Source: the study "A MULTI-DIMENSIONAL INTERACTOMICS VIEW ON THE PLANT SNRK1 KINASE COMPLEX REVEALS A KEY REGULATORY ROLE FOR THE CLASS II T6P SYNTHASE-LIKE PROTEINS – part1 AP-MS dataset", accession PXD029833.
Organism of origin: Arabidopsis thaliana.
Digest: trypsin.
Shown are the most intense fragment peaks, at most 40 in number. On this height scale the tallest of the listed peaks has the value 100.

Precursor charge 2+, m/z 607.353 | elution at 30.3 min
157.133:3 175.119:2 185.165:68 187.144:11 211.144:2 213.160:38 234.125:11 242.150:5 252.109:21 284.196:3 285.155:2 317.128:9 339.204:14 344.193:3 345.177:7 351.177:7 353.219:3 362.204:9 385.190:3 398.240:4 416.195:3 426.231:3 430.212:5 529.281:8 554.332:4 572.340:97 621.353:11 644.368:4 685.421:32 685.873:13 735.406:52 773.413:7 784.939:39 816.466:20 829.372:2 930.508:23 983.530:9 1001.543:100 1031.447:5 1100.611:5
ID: IVANMLPLQSK (0.99)
Calculated monoisotopic mass: 1212.6900 Da | Share of listed intensity explained: 71% | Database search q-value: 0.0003 | Measured neutral mass: 1212.691 Da | Cleavage: one end was not made by the enzyme
Fragment ions: y9 = 1001.543 | y5 = 572.340 | a2 = 185.165 | b2 = 213.160 | y6 = 685.421 | y8 = 930.508 | y7 = 816.466 | internal-PLQ = 339.204 | internal-ANM = 317.128 | y9-H2O = 983.530 | y3 = 362.204 | b5 = 529.281 | y3-NH3 = 345.177 | internal-LQ = 242.150 | y10 = 1100.611 | internal-ANML = 430.212 | y5-H2O = 554.332 | b4 = 398.240 | y3-H2O = 344.193 | b3 = 284.196 | internal-VANM = 416.195 | internal-LP = 211.144 | internal-VAN = 285.155